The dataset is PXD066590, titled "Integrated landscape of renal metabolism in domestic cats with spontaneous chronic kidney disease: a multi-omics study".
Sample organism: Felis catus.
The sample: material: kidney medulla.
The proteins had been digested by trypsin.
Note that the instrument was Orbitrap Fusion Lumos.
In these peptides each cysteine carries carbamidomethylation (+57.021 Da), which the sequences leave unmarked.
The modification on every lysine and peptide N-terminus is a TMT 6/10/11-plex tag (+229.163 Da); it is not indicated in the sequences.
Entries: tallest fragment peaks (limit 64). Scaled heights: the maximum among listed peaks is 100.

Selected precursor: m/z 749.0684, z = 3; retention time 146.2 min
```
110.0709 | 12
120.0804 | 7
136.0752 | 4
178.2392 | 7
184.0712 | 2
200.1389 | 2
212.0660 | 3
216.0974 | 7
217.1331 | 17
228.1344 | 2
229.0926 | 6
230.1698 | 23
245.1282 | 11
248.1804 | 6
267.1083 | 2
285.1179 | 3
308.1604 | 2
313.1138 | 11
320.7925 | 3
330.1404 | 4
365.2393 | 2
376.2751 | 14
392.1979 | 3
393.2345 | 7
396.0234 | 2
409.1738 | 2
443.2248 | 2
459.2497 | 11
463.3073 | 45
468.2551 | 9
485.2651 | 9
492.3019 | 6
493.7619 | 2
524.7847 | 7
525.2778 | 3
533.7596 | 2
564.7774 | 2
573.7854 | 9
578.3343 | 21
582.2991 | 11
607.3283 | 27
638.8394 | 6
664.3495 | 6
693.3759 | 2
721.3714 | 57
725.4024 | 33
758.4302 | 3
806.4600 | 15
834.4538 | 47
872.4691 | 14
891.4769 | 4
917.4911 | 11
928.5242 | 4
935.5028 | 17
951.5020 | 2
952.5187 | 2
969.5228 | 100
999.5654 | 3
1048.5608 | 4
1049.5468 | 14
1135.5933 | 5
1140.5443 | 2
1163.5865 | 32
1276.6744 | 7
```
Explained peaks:
376.2751 → y1 +K
463.3073 → y2 +S
578.3343 → y3 +D
725.4024 → y4 +F
872.4691 → y5 +F
969.5228 → y6 +P
485.2651 → y6++
393.2345 → b1 +Y
492.3019 → b2 +V
607.3283 → b3 +D
664.3495 → b4 +G
721.3714 → b5 +G
834.4538 → b6 +I
935.5028 → b7 +T
1049.5468 → b8 +N
1163.5865 → b9 +N
1276.6744 → b10 +I
917.4911 → b7-H2O
365.2393 → a1
693.3759 → a5
806.4600 → a6
1135.5933 → a9
200.1389 → int. NI-CO
216.0974 → int. TN
217.1331 → int. PF-CO
228.1344 → int. NI
229.0926 → int. NN
245.1282 → int. PF
330.1404 → int. TNN
392.1979 → int. PFF
443.2248 → int. ITNN
120.0804 → F immonium
136.0752 → Y immonium
230.1698 → intact tag
Proposed sequence: YVDGGITNNIPFFDSK
Confidence: 0.99
Chemical formula: C98[13C]8H159N21[15N]2O30; Matched intensity: 80%; Bond coverage: 15 of 15; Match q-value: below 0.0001; Organism: Felis catus; Observed mass: 2244.183 Da; Order not fixed by the main ion series: none